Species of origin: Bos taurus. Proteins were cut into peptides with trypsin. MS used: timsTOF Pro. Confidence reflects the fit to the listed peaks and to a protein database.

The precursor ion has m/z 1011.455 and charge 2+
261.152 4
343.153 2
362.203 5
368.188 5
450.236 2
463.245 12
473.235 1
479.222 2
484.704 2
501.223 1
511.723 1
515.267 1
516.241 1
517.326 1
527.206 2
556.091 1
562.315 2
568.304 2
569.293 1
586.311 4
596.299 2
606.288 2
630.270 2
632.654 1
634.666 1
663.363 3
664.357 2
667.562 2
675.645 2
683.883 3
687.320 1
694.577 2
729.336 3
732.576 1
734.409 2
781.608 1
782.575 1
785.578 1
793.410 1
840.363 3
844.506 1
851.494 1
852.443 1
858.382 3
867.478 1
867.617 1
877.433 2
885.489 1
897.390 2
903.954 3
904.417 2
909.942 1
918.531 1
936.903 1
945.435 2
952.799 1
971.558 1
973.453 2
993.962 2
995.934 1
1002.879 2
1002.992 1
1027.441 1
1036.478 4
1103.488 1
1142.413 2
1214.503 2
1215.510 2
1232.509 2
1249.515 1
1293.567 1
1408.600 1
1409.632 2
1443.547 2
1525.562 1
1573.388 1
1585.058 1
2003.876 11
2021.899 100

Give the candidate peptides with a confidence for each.
GGTVADLDEQDEETVTTGGK (confidence 99%)

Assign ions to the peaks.
  261.152 y3
  362.203 y4
  368.188 b5-H2O
  463.245 y5
  473.235 a6
  501.223 b6
  562.315 y6
  596.299 b7-H2O
  663.363 y7
  729.336 b8
  840.363 b9-H2O
  858.382 b9
  904.417 y9-NH3
  945.435 y18-H2O(2+)
  1036.478 y10
  1293.567 y12
  1408.600 y13
  1443.547 b14-NH3
  2021.899 precursor

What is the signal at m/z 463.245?
The annotation at m/z 463.245 is y5, which stands for the last 5 residues (TTGGK), charge 1+.

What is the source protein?
SWI/SNF related, matrix associated, actin dependent regulator of chromatin subfamily c member 1 (SMARCC1, F1MYU1), residues 604 to 623.

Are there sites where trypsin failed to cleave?
Zero missed sites.